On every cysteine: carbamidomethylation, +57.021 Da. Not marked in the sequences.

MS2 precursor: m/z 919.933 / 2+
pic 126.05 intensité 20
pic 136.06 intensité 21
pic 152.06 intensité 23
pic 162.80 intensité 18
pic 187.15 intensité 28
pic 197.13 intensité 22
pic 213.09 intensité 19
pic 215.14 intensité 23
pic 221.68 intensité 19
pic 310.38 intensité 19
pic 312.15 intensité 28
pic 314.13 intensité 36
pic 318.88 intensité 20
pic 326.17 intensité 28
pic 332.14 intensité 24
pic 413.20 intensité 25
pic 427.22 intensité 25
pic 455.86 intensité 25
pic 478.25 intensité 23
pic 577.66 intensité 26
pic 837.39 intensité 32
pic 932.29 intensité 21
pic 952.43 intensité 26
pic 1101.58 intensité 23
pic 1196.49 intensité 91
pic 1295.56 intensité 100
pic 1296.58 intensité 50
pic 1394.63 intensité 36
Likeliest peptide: ITETVVDEDGNSTTETK
Posterior probability: 90%
Formula: C74H123N19O35
Calculated monoisotopic mass: 1837.8429 Da
Matched intensity: 58%
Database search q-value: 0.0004
Measured neutral mass: 1837.851 Da
Residues whose order the peaks leave open: I1-T2, E3-T4, D7-E8, G10-T13, T14-K17
Assignments:
1295.56 → y12
1196.49 → y11
1394.63 → y13
314.13 → internal-TET-H2O
837.39 → y8
187.15 → a2
326.17 → b3-H2O
952.43 → y9
427.22 → b4-H2O
332.14 → internal-TET
478.25 → y4
215.14 → b2
197.13 → b2-H2O

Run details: Cysts and early stolons lysed, reduced/alkylated, proteolytically digested and cleaned up; label-free LC-MS/MS on an Orbitrap instrument; data processed in Proteome Discoverer. Sample details: organism: Turritopsis sp; material: early stolon; treatment: mechanical injury. The proteins were cleaved with trypsin. Spectra were acquired by HCD fragmentation; the instrument was LTQ Orbitrap.